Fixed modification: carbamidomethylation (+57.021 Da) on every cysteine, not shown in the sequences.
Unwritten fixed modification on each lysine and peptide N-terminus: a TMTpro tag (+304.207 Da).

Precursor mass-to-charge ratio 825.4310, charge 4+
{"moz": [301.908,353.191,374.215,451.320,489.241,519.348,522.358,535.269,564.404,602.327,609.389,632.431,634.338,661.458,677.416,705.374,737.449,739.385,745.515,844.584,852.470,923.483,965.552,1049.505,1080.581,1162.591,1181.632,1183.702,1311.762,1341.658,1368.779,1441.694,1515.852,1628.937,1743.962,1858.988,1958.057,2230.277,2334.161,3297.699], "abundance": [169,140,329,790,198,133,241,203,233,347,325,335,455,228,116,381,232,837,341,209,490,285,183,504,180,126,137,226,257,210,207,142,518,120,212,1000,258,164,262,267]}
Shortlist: {"TLLIVSHDQGFLDDVCTDIIHLDAQR": 0.99}
Mods: only the fixed ones; Cleavages seen: 20 of 25; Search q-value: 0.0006
Assigned peaks: y3+ 374.215, y4+ 489.241, b2+ 519.348, y5+ 602.327, b3+ 632.431, y6+ 739.385, b4+ 745.515, b5+ 844.584, y7+ 852.470, y8+ 965.552, y18-H2O++ 1049.505, y9+ 1080.581, y10+ 1181.632, b8+ 1183.702, b9+ 1311.762, y11+ 1341.658, b10+ 1368.779, b11+ 1515.852, b12+ 1628.937, b13+ 1743.962, b14+ 1858.988, b15+ 1958.057, b18+ 2334.161

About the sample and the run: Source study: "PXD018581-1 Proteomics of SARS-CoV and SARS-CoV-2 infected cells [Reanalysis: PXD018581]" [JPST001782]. Sample conditions: organism: Homo sapiens; strain: H1299; material: cells. The digestion used trypsin. The measurements were made on Q Exactive HF-X.